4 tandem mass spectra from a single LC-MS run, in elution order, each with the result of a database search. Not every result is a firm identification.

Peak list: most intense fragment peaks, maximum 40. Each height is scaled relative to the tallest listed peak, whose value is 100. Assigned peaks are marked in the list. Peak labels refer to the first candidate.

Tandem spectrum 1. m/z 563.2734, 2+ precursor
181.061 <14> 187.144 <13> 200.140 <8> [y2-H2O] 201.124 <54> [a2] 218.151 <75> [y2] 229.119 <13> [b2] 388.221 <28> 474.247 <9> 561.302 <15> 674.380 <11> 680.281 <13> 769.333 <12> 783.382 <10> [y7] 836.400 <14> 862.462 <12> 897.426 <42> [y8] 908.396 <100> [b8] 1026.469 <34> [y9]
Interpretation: VENDTIVDAK + a sodium ion in place of a proton (+21.982 Da) (site open)
Probability: 40%

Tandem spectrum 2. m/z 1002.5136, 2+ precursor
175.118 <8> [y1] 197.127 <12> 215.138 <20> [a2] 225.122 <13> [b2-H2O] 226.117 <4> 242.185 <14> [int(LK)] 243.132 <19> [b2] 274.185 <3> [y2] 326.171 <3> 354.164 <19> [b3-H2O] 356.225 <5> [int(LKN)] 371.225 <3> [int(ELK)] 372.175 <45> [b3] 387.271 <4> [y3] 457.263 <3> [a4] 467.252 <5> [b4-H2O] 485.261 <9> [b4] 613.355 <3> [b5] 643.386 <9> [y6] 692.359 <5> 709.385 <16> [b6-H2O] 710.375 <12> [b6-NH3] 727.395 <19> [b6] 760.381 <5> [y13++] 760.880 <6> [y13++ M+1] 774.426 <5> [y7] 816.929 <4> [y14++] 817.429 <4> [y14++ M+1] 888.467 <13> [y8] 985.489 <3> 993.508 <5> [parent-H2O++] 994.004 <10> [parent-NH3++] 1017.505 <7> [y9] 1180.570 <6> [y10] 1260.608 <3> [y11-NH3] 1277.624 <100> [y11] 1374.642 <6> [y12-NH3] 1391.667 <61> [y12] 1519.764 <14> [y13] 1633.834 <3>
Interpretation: E[+14.0157]VELKNPYENMGAQLVR
Probability: 85%

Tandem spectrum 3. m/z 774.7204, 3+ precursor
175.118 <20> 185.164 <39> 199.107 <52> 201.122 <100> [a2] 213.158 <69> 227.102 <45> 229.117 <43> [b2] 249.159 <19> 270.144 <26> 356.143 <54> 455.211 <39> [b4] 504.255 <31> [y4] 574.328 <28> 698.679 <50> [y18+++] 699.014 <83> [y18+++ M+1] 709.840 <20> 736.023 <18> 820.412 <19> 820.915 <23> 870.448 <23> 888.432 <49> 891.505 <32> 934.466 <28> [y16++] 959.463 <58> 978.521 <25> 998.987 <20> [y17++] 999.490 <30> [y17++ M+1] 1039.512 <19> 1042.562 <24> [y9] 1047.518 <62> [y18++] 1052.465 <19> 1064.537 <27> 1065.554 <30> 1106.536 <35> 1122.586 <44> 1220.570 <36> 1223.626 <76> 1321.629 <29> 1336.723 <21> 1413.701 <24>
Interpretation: IDPEEVINPNHPNLTIWGNK plus a sodium ion in place of a proton (+21.982 Da), site not determined
Probability: 40%

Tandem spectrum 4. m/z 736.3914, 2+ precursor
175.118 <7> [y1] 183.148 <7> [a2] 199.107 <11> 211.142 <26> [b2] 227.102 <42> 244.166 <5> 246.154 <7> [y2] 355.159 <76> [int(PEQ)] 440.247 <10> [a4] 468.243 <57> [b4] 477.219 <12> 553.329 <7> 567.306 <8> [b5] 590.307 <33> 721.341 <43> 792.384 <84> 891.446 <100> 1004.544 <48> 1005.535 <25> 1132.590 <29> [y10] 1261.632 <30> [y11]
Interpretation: IPEQVVAMLAC[+71.0371]AR
Probability: 65%

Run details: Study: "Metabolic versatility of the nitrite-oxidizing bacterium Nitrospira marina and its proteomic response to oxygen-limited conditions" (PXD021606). Sample source (organism): Nitrospira marina Nb-295. The protease used was trypsin. The measurements were made on Q Exactive.